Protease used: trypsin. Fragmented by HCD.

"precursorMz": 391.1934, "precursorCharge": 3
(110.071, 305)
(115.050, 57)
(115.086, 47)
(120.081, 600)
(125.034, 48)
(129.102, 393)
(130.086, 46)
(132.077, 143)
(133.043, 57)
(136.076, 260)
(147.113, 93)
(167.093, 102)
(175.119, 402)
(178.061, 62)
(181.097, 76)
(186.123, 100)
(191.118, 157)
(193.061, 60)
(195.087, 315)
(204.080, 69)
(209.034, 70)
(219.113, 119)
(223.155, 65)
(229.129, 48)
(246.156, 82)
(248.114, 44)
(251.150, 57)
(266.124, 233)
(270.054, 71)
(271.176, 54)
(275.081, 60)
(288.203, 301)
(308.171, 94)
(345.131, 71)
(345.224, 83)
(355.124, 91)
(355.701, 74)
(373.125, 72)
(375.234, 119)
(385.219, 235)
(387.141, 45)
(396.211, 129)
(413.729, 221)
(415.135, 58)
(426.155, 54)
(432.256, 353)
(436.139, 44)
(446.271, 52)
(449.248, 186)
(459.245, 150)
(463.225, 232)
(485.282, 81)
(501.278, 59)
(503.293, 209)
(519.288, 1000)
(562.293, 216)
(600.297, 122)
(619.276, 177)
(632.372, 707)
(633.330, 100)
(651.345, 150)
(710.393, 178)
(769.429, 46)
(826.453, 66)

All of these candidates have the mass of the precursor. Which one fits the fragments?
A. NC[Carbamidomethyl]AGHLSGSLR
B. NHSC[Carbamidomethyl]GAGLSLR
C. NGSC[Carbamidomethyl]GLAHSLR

A. Counting the matched b and y ions gives 12 for A, 3 for B and 3 for C.

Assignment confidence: 99%
Annotation:
110.07 immonium H
133.04 immonium C(cam)
167.09 internal-GH-CO
175.12 y1
195.09 internal-GH
223.16 internal-HL-CO
251.15 internal-HL
266.12 internal-AGH
271.18 y2-NH3
275.08 b2
288.20 y2
308.17 internal-GHL
375.23 y3
385.22 y7²⁺
413.73 y8²⁺
426.16 internal-C[Carbamidomethyl]AGH
432.26 y4
449.25 y9²⁺
501.28 y5-H2O
519.29 y5
632.37 y6
769.43 y7
826.45 y8